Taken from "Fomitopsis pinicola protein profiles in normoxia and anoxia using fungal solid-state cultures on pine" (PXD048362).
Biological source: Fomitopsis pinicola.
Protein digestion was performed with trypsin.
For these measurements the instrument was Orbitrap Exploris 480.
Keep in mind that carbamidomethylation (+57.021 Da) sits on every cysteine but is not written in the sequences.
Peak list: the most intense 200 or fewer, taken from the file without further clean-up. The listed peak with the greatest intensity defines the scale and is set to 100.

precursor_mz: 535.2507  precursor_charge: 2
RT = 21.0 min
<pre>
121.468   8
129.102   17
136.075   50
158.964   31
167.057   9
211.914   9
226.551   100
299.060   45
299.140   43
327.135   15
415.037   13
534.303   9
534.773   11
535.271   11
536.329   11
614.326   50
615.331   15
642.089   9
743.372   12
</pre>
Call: YYEPGSPTR
How sure: 90%
Calculated mass: 1068.4876 Da
Mass error: -0.7 ppm
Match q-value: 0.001
Source protein: MTHFR SAM-binding regulatory domain-containing protein (FOMPIDRAFT_1023440, S8E8Z4)
Fragment matches:
imm(Y)	136.075
a2	299.140
b2	327.135
y6	614.326
y6 isotope	615.331
y7	743.372